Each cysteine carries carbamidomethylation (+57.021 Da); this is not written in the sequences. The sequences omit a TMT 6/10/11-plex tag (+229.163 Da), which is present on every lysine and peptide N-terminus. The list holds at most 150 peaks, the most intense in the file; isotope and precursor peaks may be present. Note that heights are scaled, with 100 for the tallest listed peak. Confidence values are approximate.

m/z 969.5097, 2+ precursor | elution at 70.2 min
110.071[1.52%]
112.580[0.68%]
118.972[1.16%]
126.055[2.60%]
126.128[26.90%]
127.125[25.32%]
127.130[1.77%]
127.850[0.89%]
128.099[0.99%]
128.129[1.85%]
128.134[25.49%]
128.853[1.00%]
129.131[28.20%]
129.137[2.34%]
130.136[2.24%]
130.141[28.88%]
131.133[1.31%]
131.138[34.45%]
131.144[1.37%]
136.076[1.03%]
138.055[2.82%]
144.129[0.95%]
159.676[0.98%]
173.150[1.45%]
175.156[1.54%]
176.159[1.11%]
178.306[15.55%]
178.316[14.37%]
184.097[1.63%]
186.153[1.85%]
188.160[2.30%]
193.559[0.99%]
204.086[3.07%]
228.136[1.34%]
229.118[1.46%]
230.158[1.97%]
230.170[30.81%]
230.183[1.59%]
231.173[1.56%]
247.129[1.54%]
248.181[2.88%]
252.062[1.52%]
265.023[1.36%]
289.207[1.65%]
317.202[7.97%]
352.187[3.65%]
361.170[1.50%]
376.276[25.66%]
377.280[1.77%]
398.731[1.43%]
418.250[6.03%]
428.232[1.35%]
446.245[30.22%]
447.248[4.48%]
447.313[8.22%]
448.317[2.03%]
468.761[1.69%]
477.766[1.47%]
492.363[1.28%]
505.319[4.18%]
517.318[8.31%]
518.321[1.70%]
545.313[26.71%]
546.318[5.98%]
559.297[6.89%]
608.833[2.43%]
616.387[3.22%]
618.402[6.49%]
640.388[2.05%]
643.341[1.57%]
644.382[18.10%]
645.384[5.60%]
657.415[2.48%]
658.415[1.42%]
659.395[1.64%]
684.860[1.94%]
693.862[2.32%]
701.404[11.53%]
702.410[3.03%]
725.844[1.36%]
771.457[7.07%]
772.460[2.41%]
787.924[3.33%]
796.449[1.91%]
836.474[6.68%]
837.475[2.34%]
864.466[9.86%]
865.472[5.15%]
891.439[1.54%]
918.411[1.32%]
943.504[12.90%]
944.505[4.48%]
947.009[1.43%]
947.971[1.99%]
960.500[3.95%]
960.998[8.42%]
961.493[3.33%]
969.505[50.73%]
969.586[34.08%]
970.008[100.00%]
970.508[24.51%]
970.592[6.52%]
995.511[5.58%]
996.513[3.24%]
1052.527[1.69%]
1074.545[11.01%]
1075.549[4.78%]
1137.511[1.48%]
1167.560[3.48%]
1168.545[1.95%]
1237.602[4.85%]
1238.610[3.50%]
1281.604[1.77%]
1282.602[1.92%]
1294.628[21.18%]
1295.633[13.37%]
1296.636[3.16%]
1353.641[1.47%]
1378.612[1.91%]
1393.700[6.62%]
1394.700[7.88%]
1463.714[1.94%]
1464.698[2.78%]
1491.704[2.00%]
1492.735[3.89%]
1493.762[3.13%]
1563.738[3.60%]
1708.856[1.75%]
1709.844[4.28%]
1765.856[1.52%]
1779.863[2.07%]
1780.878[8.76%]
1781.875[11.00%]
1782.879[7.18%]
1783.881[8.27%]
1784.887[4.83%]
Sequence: SEVVGYMGDD(-18.01)NLAK 0.85
Formula: C79[13C]8H138N18[15N]2O27S
Intensity explained: 76%
Backbone bonds with an ion: 12 of 13
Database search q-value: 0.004
Observed mass: 1937.005 Da
Residues whose order the peaks leave open: D10-N11
Assigned peaks: tag reporter at 126.128, tag reporter at 127.125, tag reporter at 127.130, tag reporter at 128.129, tag reporter at 128.134, tag reporter at 129.131, tag reporter at 129.137, tag reporter at 130.136, tag reporter at 130.141, tag reporter at 131.133, tag reporter at 131.138, tag reporter at 131.144, immonium Y at 136.076, internal NL at 228.136, internal EV at 229.118, cleaved tag at 230.170, cleaved tag iso1 at 231.173, a1 at 289.207, b1 at 317.202, y1 at 376.276, y1 iso1 at 377.280, a2 at 418.250, b2-H2O at 428.232, b2 at 446.245, b2 iso1 at 447.248, y2 at 447.313, y2 iso1 at 448.317, a3 at 517.318, a3 iso1 at 518.321, b3 at 545.313, b3 iso1 at 546.318, a4 at 616.387, b4 at 644.382, b4 iso1 at 645.384, y4-NH3 at 657.415, y4-NH3 iso1 at 658.415, b5 at 701.404, b5 iso1 at 702.410, y5 at 771.457, y5 iso1 at 772.460, a6 at 836.474, a6 iso1 at 837.475, b6 at 864.466, b6 iso1 at 865.472, y7 at 943.504, y7 iso1 at 944.505, prec-H2O++ at 960.500, prec-NH3++ at 960.998, prec-NH3++ iso1 at 961.493, prec++ at 969.505, prec++ iso1 at 970.008, prec++ iso2 at 970.508, b7 at 995.511, b7 iso1 at 996.513, b8 at 1052.527, y8 at 1074.545, y8 iso1 at 1075.549, b9 at 1167.560, y9 at 1237.602, y9 iso1 at 1238.610, y10 at 1294.628, y10 iso1 at 1295.633, y10 iso2 at 1296.636, b11 at 1378.612, y11 at 1393.700, y11 iso1 at 1394.700, b12 at 1491.704

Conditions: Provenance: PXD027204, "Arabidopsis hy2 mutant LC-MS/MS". Species sampled: Arabidopsis thaliana. Cleavage enzyme: trypsin. How were the spectra acquired? On Orbitrap Fusion Lumos, using HCD.